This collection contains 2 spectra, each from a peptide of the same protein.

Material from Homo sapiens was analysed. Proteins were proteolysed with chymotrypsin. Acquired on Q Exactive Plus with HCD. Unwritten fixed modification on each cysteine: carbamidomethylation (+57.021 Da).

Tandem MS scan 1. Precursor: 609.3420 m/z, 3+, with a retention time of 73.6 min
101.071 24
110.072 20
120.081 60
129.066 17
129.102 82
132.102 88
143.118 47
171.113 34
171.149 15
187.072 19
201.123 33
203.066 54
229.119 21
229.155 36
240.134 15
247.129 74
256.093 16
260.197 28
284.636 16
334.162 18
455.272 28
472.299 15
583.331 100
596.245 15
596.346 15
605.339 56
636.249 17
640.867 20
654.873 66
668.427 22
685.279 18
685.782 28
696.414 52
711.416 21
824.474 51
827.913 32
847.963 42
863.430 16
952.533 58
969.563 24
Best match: RVAGAQIQGAKEVLASDL - 99%
Ions assigned:
101.071,immonium Q
120.081,b(2)-NH3++
129.066,internal-AG
132.102,y(1)
143.118,internal-VA-CO
171.113,internal-VA
203.066,internal-SD
229.119,y(2)-H2O
247.129,y(2)
334.162,y(3)
455.272,b(5)
583.331,b(6)
605.339,b(12)++
654.873,b(13)++
696.414,b(7)
711.416,b(14)++
824.474,b(8)
847.963,b(17)++
952.533,b(10)

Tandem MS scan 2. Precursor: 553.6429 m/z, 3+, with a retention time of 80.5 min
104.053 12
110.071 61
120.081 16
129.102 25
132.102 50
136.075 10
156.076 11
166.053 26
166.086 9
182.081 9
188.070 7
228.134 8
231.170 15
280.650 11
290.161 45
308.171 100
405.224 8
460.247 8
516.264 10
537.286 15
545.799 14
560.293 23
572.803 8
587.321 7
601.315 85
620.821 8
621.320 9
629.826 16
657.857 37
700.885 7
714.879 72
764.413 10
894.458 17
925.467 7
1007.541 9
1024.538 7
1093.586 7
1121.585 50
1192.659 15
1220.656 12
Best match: GIHPVAGRMPGQLNVL - 99%
Ions assigned:
104.053,immonium M
110.071,immonium H
132.102,y(1)
228.134,internal-LN
231.170,y(2)
290.161,b(3)-H2O
308.171,b(3)
405.224,b(4)
460.247,b(9)++
537.286,b(11)++
601.315,b(12)++
657.857,b(13)++
714.879,b(14)++
764.413,b(15)++

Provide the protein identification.
NAD(P) transhydrogenase, mitochondrial (NNT, Q13423).

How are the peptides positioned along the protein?
RVAGAQIQGAKEVLASDL (107-124), GIHPVAGRMPGQLNVL (961-976).

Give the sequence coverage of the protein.
34 of 1086 amino acid residues (3%).